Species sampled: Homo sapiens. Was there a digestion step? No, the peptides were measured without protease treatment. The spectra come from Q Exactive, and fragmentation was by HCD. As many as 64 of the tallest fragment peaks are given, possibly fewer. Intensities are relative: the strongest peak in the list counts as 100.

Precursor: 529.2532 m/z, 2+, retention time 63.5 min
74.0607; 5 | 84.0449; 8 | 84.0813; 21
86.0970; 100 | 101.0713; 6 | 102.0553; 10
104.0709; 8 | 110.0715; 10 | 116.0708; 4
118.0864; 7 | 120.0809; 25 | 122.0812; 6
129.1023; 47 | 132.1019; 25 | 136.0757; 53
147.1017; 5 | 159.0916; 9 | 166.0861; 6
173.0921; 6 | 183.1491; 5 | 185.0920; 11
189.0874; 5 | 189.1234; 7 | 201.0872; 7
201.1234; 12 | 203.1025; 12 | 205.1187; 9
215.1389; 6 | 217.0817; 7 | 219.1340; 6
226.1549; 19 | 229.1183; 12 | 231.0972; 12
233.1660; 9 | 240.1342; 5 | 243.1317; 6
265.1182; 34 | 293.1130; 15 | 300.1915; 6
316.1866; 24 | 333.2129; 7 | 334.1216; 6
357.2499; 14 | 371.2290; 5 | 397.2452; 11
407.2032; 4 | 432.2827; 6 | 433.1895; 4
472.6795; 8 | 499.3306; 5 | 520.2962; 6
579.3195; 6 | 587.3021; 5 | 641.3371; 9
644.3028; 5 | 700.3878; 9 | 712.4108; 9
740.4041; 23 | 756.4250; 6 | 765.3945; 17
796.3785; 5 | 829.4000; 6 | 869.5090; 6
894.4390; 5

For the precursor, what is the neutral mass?
The m/z less the proton mass (1.00728), all multiplied by 2, is 1056.492 Da.

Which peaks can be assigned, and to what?
118.0864 y1 | 205.1187 y2 | 333.2129 y3 | 432.2827 y4 | 579.3195 y5 | 765.3945 y6 | 894.4390 y7 | 293.1130 b2 | 316.1866 y3-17 | 265.1182 a2 | 433.1895 internal WM(+15.99)V | 84.0449 imm. E-18 | 84.0813 imm. K-17 | 102.0553 imm. E | 136.0757 imm. Y | 159.0916 imm. W

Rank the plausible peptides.
YEWM(+15.99)VKSV
Reliability: very high
Runners-up: -

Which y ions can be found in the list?
y1, y2, y3, y4, y5, y6 and y7.

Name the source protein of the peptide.
Forkhead box protein O1 (FOXO1, Q12778), residues 187 to 194.

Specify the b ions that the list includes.
b2.